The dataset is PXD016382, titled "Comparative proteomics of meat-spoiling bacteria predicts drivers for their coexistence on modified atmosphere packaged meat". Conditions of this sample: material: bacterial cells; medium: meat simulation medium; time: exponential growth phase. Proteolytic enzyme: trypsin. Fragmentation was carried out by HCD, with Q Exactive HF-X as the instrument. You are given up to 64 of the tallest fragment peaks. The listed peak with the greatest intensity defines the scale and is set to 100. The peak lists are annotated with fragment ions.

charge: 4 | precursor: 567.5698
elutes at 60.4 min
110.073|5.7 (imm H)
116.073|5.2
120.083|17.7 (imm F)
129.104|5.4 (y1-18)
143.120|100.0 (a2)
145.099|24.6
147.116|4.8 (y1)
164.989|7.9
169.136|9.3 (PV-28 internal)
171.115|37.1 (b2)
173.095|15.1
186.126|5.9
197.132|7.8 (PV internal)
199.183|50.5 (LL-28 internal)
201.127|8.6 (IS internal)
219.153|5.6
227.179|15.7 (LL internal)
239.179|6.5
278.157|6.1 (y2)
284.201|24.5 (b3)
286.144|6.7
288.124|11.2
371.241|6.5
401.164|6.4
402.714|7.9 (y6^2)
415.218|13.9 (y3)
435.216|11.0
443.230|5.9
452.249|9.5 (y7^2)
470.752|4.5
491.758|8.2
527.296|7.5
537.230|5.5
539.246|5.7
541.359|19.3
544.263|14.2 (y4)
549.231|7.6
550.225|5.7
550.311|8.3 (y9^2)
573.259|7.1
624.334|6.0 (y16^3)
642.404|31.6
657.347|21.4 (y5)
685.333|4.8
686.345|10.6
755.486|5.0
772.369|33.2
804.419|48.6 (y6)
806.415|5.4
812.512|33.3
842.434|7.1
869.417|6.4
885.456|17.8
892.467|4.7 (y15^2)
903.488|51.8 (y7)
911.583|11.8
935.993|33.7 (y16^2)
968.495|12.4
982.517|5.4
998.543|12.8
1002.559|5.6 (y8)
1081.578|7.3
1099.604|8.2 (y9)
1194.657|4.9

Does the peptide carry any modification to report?
No, there is none to report.

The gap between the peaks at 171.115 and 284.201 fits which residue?
The gap is 113.086, which matches leucine or isoleucine (L/I), residue mass 113.084.

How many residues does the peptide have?
Residue count: 20.

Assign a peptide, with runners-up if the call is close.
- GLLISAIRDNDPVVFLEHMK 99%

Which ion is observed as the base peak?
Ion: a2. m/z: 143.120. Corresponds to the first 2 residues (GL), charge 1+, minus CO.